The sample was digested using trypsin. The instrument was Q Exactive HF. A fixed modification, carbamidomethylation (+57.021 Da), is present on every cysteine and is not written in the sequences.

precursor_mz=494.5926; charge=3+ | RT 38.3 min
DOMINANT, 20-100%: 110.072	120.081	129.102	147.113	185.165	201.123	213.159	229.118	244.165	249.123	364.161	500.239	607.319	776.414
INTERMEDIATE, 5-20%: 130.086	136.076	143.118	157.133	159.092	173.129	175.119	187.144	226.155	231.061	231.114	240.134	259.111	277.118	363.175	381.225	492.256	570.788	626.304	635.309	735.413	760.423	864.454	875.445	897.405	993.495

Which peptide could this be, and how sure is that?
IVEFEEKPEHPK
Confidence in the match: 0.99

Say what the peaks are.
mz,ion
185.165,a2
129.102,y1-18
244.165,y2
607.319,y5
110.072,imm(H)
147.113,y1
249.123,int(EF-28)
120.081,imm(F)
229.118,int(VE)
201.123,int(VE-28)
213.159,b2
364.161,int(PEH)
226.155,y2-18
130.086,y1-17
277.118,int(EF)
735.413,y6
875.445,b7
626.304,y10-18^2+
570.788,y9^2+
381.225,y3
864.454,y7
993.495,y8
635.309,y10^2+
492.256,y4-18

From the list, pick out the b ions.
b2 and b7.

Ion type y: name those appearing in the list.
y1, y2, y3, y5, y6, y7, y8, y9 and y10.

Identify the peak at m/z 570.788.
At m/z 570.788: y9^2+, corresponding to the last 9 residues (FEEKPEHPK), charge 2+.

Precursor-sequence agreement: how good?
Taking 494.5927 as the calculated m/z, the error equals -0.2 ppm.